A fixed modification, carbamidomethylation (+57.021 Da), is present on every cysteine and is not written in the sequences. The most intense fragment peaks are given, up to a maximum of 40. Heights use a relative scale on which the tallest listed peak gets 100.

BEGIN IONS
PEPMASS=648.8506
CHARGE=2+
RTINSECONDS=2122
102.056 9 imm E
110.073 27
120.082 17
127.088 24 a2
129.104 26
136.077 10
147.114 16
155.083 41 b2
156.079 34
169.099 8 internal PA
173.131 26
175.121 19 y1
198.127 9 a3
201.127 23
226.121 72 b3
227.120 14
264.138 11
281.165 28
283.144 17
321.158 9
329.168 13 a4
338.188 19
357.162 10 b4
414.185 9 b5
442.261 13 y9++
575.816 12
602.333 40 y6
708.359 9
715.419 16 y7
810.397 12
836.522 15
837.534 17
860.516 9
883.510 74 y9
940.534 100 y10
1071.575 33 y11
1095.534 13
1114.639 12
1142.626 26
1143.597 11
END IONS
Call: GPAMGPALGAGIER
Match probability: 99%
Modifications: none
Explained intensity: 54%
Backbone bonds with an ion: 7 of 13
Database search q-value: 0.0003
Protein's organism: Homo sapiens

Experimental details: Biological source: Homo sapiens. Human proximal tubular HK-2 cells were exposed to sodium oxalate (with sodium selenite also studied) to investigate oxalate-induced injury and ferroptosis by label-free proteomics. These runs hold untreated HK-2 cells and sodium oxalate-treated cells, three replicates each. Proteins were cut into peptides with trypsin. Mass spectrometer Q Exactive, fragmentation HCD.